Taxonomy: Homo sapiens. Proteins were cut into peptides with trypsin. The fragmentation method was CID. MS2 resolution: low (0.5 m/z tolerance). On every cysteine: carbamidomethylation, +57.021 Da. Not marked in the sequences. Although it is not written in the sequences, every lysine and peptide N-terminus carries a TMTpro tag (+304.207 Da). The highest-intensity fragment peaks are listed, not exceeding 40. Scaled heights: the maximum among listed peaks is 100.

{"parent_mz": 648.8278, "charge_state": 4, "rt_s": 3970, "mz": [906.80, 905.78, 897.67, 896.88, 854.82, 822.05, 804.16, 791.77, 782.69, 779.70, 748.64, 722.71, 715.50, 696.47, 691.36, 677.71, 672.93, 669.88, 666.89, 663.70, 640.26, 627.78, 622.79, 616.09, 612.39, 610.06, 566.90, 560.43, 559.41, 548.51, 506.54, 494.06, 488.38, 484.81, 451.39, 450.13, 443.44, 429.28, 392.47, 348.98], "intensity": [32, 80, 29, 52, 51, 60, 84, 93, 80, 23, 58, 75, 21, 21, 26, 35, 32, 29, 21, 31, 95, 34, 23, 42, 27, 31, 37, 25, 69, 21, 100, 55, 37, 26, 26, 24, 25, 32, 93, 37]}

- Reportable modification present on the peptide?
  Negative.

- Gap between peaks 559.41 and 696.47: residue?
  The gap is 137.06, which matches histidine (H), residue mass 137.06.

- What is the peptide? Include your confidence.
  TGPMGHTYGFIDLDSHAEALR
Estimated probability: 99%

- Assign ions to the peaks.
  y4 = 488.38; y5 = 559.41; y6 = 696.47; y8^2 = 450.13; y13^2 = 722.71; y14^2 = 804.16; y15^2 = 854.82; b4 = 691.36; b5 = 748.64; b6^2 = 443.44; b7^2 = 494.06; b10^2 = 677.71; b12^2 = 791.77; b14^2 = 905.78

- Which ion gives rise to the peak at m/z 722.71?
  m/z 722.71 represents y13^2, namely the last 13 residues (GFIDLDSHAEALR), charge 2+.